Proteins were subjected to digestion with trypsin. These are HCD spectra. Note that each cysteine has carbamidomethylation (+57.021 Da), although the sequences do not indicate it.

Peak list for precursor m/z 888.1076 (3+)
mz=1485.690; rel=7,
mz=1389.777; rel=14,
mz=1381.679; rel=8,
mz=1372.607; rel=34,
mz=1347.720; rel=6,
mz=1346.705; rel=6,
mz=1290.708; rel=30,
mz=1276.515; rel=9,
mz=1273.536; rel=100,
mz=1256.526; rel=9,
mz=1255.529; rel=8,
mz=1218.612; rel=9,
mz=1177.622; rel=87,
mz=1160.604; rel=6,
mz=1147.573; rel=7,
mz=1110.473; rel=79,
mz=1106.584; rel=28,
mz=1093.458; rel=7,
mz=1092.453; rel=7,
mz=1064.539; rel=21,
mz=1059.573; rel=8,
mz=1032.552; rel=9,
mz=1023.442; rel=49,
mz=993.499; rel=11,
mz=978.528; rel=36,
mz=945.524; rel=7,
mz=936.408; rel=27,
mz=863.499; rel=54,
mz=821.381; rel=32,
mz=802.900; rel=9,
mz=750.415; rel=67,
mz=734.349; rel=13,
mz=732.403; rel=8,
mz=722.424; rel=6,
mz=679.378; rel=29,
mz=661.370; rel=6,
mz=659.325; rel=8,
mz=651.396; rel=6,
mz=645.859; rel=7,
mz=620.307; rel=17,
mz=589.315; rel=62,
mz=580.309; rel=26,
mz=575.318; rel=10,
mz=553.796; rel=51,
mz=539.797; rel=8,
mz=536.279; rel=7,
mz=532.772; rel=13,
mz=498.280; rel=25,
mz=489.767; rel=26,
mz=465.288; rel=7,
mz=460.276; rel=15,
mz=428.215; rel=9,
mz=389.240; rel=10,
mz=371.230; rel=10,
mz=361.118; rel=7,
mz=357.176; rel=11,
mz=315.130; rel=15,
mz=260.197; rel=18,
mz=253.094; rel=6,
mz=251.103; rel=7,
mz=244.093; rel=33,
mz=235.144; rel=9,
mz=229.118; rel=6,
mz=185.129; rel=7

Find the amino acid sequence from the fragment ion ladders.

Precursor at m/z 888.1076 and 3+, hence neutral mass 2661.301 Da.

The y ladder begins at 19.018 (water plus a proton) and is read from the C-terminus:
y2 260.197: +241.179 = possibly K + L/I
y3 389.240: +129.043 = E
y4 460.276: +71.036 = A
y5 620.307: +160.031 = C(+57.02)
y6 734.349: +114.042 = N
y7 821.381: +87.032 = S
y8 936.408: +115.027 = D
y9 1023.442: +87.034 = S
y10 1110.473: +87.031 = S
y11 1273.536: +163.063 = Y
y12 1372.607: +99.071 = V
y13 1485.690: +113.083 = L/I
Gap between the last y ion and the whole peptide (MH+): 1176.62 = residues left unassigned

b ladder, starting at 1.007 for a proton, read from the N-terminus:
b(n) 580.309: +579.302 = residues left unassigned
b(n) 679.378: +99.069 = V
b(n) 750.415: +71.037 = A
b(n) 863.499: +113.084 = L/I
b(n) 978.528: +115.029 = D
b(n) 1106.584: +128.056 = Q
b(n) 1177.622: +71.038 = A
b(n) 1290.708: +113.086 = L/I
b(n) 1389.777: +99.069 = V

What the steps support is <gap 579.302>VALDQALVYSSDSNCAE<gap 241.179>; they leave the rest open. Mass does not tell L from I, so L stands for either.

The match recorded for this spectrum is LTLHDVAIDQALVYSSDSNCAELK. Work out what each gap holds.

LTLHD weighs 579.302, for the gap of 579.302.
LK weighs 241.179, for the gap of 241.179.
The peptide's calculated mass is 2661.296 Da.

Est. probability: 99%
Fragment annotation: 260.197 = y2+ | 389.240 = y3+ | 460.276 = y4+ | 620.307 = y5+ | 734.349 = y6+ | 821.381 = y7+ | 936.408 = y8+ | 1023.442 = y9+ | 1110.473 = y10+ | 1273.536 = y11+ | 1372.607 = y12+ | 1485.690 = y13+ | 580.309 = b5+ | 679.378 = b6+ | 750.415 = b7+ | 863.499 = b8+ | 978.528 = b9+ | 489.767 = b9++ | 1106.584 = b10+ | 553.796 = b10++ | 1177.622 = b11+ | 589.315 = b11++ | 1290.708 = b12+ | 645.859 = b12++ | 1389.777 = b13+ | 371.230 = y3-H2O+ | 1092.453 = y10-H2O+ | 1255.529 = y11-H2O+ | 661.370 = b6-H2O+ | 732.403 = b7-H2O+ | 1160.604 = b11-NH3+ | 722.424 = a7+ | 185.129 = internal AI | 229.118 = internal ID | 244.093 = internal DQ | 251.103 = internal YS | 253.094 = internal HD | 315.130 = internal DQA | 357.176 = internal IDQ | 361.118 = internal CAE | 428.215 = internal AIDQ | 1093.458 = y10-H2O+ iso1 | 1256.526 = y11-H2O+ iso1